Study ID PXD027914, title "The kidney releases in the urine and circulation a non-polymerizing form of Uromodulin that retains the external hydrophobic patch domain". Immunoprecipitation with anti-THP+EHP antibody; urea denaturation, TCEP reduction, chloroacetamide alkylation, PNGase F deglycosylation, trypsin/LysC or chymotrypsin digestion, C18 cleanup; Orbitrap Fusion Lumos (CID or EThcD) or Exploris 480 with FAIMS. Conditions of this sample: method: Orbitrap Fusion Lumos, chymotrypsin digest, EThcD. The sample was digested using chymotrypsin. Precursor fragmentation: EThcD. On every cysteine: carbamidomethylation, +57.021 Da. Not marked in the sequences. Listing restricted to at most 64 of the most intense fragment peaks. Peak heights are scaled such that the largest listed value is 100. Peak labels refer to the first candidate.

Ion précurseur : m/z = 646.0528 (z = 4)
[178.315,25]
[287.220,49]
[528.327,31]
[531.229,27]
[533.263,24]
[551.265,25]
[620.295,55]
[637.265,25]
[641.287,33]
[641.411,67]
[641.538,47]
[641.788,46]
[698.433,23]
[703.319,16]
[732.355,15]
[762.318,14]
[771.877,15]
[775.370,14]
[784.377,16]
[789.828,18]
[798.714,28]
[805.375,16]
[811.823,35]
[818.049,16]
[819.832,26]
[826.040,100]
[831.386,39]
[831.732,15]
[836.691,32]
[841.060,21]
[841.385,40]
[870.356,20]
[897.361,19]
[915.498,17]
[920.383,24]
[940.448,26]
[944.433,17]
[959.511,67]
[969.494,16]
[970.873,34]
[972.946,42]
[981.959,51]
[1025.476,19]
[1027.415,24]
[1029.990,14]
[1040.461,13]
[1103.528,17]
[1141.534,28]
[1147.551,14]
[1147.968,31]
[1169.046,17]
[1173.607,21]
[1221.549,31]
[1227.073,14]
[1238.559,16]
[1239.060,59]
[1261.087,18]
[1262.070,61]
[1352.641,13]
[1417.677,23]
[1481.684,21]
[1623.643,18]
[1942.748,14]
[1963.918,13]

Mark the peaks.
703.32 → z6
551.27 → z9++
771.88 → z13++
981.96 → z16++
1025.48 → z17++
1103.53 → z18++
1169.05 → z19++
533.26 → c4
620.30 → c5
1040.46 → c8
1352.64 → c11
1481.68 → c12
805.38 → c13++
940.45 → c15++
798.71 → c20+++
1963.92 → z16+H

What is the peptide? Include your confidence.
* NNMRSQYEQLAEQNRKDAEAW 0.99

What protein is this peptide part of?
Keratin, type I cytoskeletal 10 (KRT10, P13645), residues 319 to 339.

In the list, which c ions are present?
c4, c5, c8, c11, c12, c13, c15 and c20.

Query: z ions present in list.
z6, z9, z13, z16, z17, z18 and z19.

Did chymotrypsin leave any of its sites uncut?
2 in total, after Y7 and L10.